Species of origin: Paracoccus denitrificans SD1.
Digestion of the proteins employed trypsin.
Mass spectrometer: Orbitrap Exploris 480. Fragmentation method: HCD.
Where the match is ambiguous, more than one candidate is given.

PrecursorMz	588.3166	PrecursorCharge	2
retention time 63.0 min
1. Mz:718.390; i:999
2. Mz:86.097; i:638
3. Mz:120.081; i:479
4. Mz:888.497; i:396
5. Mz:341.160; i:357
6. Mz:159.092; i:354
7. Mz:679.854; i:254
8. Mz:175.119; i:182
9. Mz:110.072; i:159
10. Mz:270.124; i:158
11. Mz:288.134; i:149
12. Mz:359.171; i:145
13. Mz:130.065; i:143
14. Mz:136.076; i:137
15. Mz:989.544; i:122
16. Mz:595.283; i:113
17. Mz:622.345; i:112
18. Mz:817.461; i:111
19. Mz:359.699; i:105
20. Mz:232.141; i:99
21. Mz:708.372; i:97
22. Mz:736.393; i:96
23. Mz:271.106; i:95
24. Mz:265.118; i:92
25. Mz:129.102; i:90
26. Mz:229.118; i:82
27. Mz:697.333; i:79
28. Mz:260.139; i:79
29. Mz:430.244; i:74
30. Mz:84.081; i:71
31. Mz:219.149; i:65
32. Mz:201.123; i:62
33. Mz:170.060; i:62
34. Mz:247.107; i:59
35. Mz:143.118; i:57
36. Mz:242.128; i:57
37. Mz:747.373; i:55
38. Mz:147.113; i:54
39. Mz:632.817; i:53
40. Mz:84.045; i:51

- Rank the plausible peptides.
  WTAVPTMLTR (secure, 99%)

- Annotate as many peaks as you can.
  y1	175.119
y6	718.390
y6++	359.699
y7	817.461
y8	888.497
y9	989.544
b2	288.134
b3	359.171
b2-H2O	270.124
b3-H2O	341.160
a2	260.139
imm(L/I)	86.097
imm(W)	159.092

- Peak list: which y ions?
  y1, y6, y7, y8 and y9.

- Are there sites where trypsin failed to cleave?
  It has none.